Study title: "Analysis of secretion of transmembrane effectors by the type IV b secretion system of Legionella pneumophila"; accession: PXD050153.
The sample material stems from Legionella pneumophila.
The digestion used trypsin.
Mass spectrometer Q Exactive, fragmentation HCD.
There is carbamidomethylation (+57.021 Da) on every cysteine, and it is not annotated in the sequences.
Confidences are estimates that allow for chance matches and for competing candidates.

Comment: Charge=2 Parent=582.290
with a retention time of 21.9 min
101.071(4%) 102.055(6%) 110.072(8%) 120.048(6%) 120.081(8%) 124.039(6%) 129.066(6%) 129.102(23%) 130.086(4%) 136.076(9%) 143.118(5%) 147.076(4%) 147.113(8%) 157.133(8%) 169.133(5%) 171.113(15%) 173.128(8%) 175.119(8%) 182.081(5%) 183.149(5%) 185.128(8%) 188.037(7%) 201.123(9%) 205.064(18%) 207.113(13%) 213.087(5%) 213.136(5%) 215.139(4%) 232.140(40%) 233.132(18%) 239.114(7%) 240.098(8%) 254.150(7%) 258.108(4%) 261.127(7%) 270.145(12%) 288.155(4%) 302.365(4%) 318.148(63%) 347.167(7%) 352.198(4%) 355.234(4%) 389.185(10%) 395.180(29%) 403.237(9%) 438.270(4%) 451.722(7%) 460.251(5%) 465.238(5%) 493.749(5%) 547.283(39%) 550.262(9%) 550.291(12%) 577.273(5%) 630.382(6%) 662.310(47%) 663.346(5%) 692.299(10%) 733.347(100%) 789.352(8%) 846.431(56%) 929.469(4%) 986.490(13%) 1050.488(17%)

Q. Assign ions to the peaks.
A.
175.119 → y1 +R
232.140 → y2 +G
347.167 → y3 +D
460.251 → y4 +L
547.283 → y5 +S
662.310 → y6 +D
733.347 → y7 +A
846.431 → y8 +I
1050.488 → y10 +GM[+15.9949]
171.113 → b2 +IG
318.148 → b3 +M[+15.9949]
929.469 → y9-CH4SO
986.490 → y10-CH4SO
254.150 → b3-CH4SO
438.270 → b5-CH4SO
143.118 → a2
550.291 → precursor-CH4SO(2+)
157.133 → IA-CO internal
173.128 → SL-CO internal
185.128 → IA internal
201.123 → SL internal
205.064 → GM[+15.9949] internal
233.132 → M[+15.9949]I-CO internal
261.127 → M[+15.9949]I internal
389.185 → GM[+15.9949]IA internal

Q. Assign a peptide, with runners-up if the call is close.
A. IGM[+15.9949]IADSLDGR
Probability: 99%

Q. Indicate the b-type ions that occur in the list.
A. b2 and b3.

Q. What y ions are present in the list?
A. y1, y2, y3, y4, y5, y6, y7, y8 and y10.

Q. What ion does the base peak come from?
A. Ion: y7. m/z: 733.347. Corresponds to the last 7 residues (ADSLDGR), charge 1+.

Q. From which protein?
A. CDP-diacylglycerol--serine O-phosphatidyltransferase (pssA, A0A2S6F5Z3), residues 47 to 57.